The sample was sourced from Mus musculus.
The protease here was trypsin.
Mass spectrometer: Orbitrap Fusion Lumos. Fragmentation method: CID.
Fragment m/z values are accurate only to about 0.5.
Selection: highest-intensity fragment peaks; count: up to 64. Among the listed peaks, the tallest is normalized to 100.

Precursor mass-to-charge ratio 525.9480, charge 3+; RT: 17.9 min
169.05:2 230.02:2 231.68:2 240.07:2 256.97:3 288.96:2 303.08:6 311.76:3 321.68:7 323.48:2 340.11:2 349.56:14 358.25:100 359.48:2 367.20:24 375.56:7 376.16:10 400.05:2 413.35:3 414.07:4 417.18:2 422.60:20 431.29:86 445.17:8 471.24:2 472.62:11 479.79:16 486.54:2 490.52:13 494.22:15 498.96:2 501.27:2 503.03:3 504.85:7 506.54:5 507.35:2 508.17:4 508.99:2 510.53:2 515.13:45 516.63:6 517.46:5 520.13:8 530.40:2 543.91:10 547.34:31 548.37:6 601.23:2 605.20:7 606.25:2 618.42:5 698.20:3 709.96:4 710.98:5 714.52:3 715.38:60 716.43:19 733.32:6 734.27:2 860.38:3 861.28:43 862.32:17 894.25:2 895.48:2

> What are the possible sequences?
  (+229.16)-SQC(+57.02)QQPAGNK(+229.16) 99%

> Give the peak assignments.
y5++ or y1-H2O at 358.25; b4++ at 367.20; y1 at 376.16; b5++ at 431.29; b2 at 445.17; b6++ at 479.79; b7++ at 515.13; b8++ at 543.91; y3 at 547.34; y3 isotope at 548.37; b3 at 605.20; b3 isotope at 606.25; y4 at 618.42; y5 at 715.38; y5 isotope at 716.43; b4 at 733.32; b4 isotope at 734.27; b5 at 861.28; b5 isotope at 862.32

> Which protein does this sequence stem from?
Adenylyl cyclase-associated protein 1 (Cap1, P40124), residues 90 to 99.